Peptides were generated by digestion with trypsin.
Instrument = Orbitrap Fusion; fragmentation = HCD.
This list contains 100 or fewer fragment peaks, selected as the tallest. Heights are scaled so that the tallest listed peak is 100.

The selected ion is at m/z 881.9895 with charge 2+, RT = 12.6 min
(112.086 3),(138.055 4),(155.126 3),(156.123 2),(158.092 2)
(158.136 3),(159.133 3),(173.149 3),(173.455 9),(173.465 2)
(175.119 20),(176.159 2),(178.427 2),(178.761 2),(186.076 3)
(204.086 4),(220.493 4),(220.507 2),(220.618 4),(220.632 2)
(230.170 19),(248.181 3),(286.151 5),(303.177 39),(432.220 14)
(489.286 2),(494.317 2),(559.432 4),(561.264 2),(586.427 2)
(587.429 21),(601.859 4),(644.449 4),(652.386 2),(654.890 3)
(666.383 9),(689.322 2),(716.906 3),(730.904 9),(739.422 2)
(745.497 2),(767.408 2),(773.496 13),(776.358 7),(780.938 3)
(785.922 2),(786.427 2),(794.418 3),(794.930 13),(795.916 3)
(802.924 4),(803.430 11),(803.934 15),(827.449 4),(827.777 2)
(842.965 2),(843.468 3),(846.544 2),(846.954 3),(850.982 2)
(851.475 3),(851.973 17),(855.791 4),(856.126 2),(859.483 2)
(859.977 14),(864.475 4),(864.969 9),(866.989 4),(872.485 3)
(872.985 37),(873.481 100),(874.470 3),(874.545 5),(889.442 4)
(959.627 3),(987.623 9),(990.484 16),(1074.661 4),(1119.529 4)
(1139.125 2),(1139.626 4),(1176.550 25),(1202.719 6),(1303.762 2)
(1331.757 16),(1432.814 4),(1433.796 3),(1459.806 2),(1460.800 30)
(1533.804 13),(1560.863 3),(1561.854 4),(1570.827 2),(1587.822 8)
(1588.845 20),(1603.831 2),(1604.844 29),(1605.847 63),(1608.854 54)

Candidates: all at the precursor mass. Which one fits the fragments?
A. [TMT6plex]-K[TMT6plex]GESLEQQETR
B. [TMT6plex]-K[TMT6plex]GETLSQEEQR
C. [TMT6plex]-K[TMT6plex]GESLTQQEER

B, sequence [TMT6plex]-K[TMT6plex]GETLSQEEQR. Matched b and y ion counts: 9 for A, 25 for B and 15 for C.

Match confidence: 0.99
Labelled peaks: 175.119 is y1 +R; 303.177 is y2 +Q; 432.220 is y3 +E; 561.264 is y4 +E; 689.322 is y5 +Q; 776.358 is y6 +S; 889.442 is y7 +L; 990.484 is y8 +T; 1119.529 is y9 +E; 1176.550 is y10 +G; 587.429 is b1 +[TMT6plex]-K[TMT6plex]; 644.449 is b2 +G; 773.496 is b3 +E; 874.545 is b4 +T; 987.623 is b5 +L; 494.317 is b5^2; 1074.661 is b6 +S; 1202.719 is b7 +Q; 601.859 is b7^2; 1331.757 is b8 +E; 666.383 is b8^2; 1460.800 is b9 +E; 730.904 is b9^2; 1588.845 is b10 +Q; 794.930 is b10^2; 158.092 is y1-NH3; 286.151 is y2-NH3; 785.922 is b10-H2O^2; 786.427 is b10-NH3^2; 559.432 is a1; 745.497 is a3; 846.544 is a4; 959.627 is a5; 1303.762 is a8; 1432.814 is a9; 1560.863 is a10; 872.985 is prec-H2O^2; 873.481 is prec-NH3^2; 112.086 is R-NH3 immonium; 230.170 is intact tag; 1561.854 is a10 M+1